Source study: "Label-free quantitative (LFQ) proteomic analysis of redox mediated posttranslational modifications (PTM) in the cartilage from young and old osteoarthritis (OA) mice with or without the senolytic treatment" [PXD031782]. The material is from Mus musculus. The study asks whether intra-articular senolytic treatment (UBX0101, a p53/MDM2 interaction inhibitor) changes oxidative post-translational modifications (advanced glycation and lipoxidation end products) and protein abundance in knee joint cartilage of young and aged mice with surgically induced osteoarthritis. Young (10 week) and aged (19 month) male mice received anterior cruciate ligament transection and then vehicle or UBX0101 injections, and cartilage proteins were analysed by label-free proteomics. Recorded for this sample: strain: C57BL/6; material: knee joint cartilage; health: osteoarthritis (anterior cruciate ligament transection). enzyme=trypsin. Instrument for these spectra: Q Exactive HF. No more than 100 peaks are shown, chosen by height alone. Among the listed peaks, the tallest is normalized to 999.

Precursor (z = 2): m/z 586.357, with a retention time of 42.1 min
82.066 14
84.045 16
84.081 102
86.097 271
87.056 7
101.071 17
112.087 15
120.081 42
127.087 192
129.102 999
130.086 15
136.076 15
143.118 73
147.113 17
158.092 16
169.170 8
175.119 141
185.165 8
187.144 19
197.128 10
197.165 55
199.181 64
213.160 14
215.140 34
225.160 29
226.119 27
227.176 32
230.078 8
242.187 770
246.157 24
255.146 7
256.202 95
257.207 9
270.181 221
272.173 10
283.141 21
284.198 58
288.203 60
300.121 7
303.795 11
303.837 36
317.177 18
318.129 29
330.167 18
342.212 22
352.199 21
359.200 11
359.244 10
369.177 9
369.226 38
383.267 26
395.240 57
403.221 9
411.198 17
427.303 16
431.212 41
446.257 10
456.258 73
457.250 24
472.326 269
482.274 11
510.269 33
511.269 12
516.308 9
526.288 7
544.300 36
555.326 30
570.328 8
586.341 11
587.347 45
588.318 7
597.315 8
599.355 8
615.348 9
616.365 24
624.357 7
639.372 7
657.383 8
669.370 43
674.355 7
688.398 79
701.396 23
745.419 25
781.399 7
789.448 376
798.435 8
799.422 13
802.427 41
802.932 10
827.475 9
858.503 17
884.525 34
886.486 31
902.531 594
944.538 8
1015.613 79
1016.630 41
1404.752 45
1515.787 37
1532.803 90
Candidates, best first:
  [+57.0215]-VLITTDLLAR (85%)
Modified residues: carbamidomethylation on the N-terminus
Monoisotopic mass: 1170.6972 Da
Measured neutral mass: 1170.699 Da
Order not fixed by the main ion series: T5-D6
Fragment matches: 129.102 a1, 242.187 a2, 902.531 y8, 789.448 y7, 86.097 imm. L/I, 472.326 y4, 270.181 b2, 175.119 y1, 1015.613 y9, 688.398 y6, 199.181 internal LI-CO, 431.212 internal ITTD, 215.140 internal IT, 884.525 y8-H2O, 227.176 internal LI, 318.129 internal TTD, 383.267 b3, 246.157 y2, 342.212 y3-NH3, 187.144 internal IT-CO, 330.167 internal TDL, 158.092 y1-NH3, 112.087 imm. R-NH3, 359.244 y3, 197.128 internal IT-H2O, 570.328 y5-NH3, 300.121 internal TTD-H2O